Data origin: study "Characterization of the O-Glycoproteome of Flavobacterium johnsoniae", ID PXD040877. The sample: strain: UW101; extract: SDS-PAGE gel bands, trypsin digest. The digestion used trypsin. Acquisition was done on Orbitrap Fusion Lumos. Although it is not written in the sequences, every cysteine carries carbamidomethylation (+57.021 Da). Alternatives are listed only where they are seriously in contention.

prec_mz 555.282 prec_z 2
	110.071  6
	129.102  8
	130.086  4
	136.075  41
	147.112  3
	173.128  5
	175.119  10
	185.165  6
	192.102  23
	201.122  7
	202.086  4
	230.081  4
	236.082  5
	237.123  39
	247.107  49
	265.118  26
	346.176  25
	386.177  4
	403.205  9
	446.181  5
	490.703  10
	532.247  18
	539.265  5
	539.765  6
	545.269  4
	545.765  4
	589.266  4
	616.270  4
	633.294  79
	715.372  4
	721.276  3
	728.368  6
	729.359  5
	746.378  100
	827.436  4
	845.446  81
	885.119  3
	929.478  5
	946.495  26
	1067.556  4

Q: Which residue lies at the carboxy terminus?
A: R, that is, arginine.

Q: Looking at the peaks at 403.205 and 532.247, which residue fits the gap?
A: Delta = 129.042; match: glutamate (E) (residue mass 129.043).

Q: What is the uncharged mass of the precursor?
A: M = (m/z − 1.00728) × 2 = 1108.549 Da.

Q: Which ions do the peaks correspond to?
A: {"175.119": "y1", "403.205": "y3", "532.247": "y4", "633.294": "y5", "746.378": "y6", "845.446": "y7", "946.495": "y8", "265.118": "b2", "386.177": "y3-NH3", "616.270": "y5-NH3", "728.368": "y6-H2O", "729.359": "y6-NH3", "827.436": "y7-H2O", "247.107": "b2-H2O", "346.176": "b3-H2O", "237.123": "a2", "173.128": "int(TV-CO)", "201.122": "int(TV)", "136.075": "imm(Y)"}

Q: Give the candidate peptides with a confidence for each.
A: YTVLTENNR (0.99)